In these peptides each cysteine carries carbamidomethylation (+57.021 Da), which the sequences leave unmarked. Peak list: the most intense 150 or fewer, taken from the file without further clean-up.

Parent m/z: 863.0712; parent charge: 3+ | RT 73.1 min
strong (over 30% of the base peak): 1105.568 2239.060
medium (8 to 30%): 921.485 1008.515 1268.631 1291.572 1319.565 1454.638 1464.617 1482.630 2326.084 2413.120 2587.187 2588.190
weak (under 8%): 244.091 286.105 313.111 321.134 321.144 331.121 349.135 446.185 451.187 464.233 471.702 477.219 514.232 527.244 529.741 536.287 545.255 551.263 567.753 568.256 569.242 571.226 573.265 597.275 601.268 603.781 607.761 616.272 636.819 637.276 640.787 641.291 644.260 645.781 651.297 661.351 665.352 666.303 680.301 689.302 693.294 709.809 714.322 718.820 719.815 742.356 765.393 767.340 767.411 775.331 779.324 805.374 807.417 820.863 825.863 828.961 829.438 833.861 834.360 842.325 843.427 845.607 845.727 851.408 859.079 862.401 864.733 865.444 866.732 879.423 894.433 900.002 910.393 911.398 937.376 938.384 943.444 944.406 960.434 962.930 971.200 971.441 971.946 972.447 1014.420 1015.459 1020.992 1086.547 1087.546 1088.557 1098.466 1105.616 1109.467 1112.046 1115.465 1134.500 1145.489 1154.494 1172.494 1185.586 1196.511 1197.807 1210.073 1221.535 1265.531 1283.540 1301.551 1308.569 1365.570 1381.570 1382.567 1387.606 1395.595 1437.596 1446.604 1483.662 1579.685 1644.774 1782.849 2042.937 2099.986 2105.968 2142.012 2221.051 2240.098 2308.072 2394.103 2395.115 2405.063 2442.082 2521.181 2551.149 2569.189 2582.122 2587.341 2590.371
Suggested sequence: SSSSPVTCHATGFYPSGVTISWMK
Confidence in the match: 99%
Modifications: only the fixed ones
Chemical formula: C114H171N29O36S2
Calculated monoisotopic mass: 2586.1883 Da
Mass error: +1.3 ppm
Intensity explained: 70%
Backbone bonds with an ion: 16 of 23
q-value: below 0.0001
Residues the ladder does not order: C8-A10, G17-V18, T19-I20, W22-K24
Identified fragments: 244.091 b3-H2O; 331.121 b4-H2O; 349.135 b4; 446.185 b5; 464.233 y3; 527.244 b6-H2O; 545.255 b6; 551.263 y4; 666.303 internal-PVTCHA; 765.393 y6; 833.861 b16^2+; 834.360 b16^2+ iso1; 921.485 y8; 962.930 y17-NH3^2+; 971.441 y17^2+; 971.946 y17^2+ iso1; 1008.515 y9; 1014.420 b10; 1105.568 y10; 1115.465 b11; 1154.494 b12-H2O; 1172.494 b12; 1268.631 y11; 1291.572 a13; 1301.551 b13-H2O; 1319.565 b13; 1454.638 a14; 1464.617 b14-H2O; 1482.630 b14; 1579.685 b15; 2042.937 y18; 2105.968 b21-H2O; 2142.012 y19; 2221.051 y20-H2O; 2239.060 y20; 2308.072 y21-H2O; 2326.084 y21; 2413.120 y22; 2587.187 precursor; 2588.190 precursor iso1

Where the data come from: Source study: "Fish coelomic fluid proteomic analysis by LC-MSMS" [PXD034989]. Digestion of the proteins employed trypsin. What were the spectra measured on? timsTOF Pro.